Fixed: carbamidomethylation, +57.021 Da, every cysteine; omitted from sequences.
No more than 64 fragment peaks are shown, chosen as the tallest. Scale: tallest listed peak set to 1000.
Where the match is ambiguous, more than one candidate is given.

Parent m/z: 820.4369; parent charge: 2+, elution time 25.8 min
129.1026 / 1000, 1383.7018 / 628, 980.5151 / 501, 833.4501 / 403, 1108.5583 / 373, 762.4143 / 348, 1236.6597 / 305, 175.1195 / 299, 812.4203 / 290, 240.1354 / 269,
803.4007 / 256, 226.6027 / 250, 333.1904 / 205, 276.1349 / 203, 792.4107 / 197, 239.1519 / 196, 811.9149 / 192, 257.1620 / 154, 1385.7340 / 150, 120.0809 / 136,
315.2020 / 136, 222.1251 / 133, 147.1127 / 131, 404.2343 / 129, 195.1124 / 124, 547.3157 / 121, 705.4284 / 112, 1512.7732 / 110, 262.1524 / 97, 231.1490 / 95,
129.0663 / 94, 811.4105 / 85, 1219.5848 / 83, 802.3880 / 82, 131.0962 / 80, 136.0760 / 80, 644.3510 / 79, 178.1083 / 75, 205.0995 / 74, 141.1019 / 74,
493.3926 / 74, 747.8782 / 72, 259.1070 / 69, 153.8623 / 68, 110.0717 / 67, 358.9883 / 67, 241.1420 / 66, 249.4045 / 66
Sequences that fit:
1) KQFQQFASQTIASR, 99%
Elemental formula: C72H114N22O22
Theoretical neutral mass: 1638.8478 Da
Error: +7.0 ppm
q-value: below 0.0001
Measured neutral mass: 1638.859 Da
Assigned peaks:
129.1026 / 1000 [unassigned], 1383.7018 / 628 [y12], 980.5151 / 501 [y9], 833.4501 / 403 [y8], 1108.5583 / 373 [y10], 762.4143 / 348 [y7], 1236.6597 / 305 [unassigned], 175.1195 / 299 [y1], 812.4203 / 290 [precursor-NH3^2 iso1], 240.1354 / 269 [b2-NH3],
803.4007 / 256 [unassigned], 226.6027 / 250 [unassigned], 333.1904 / 205 [y3], 276.1349 / 203 [int(QF)], 792.4107 / 197 [unassigned], 239.1519 / 196 [b2-H2O], 811.9149 / 192 [precursor-NH3^2], 257.1620 / 154 [b2], 1385.7340 / 150 [unassigned], 120.0809 / 136 [immonium F],
315.2020 / 136 [unassigned], 222.1251 / 133 [unassigned], 147.1127 / 131 [unassigned], 404.2343 / 129 [b3], 195.1124 / 124 [unassigned], 547.3157 / 121 [y5], 705.4284 / 112 [unassigned], 1512.7732 / 110 [unassigned], 262.1524 / 97 [y2], 231.1490 / 95 [unassigned],
129.0663 / 94 [unassigned], 811.4105 / 85 [unassigned], 1219.5848 / 83 [unassigned], 802.3880 / 82 [unassigned], 131.0962 / 80 [unassigned], 136.0760 / 80 [unassigned], 644.3510 / 79 [unassigned], 178.1083 / 75 [unassigned], 205.0995 / 74 [unassigned], 141.1019 / 74 [unassigned],
493.3926 / 74 [unassigned], 747.8782 / 72 [y13-NH3^2], 259.1070 / 69 [unassigned], 153.8623 / 68 [unassigned], 110.0717 / 67 [unassigned], 358.9883 / 67 [unassigned], 241.1420 / 66 [unassigned], 249.4045 / 66 [unassigned]

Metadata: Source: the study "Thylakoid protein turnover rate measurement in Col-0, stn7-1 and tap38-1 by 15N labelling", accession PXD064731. The sample material stems from Arabidopsis thaliana. Sample conditions: strain: Col-0; genotype: wild type; treatment: 15N metabolic labelling. Protease: trypsin. Instrument and fragmentation method: Orbitrap Exploris 240, HCD.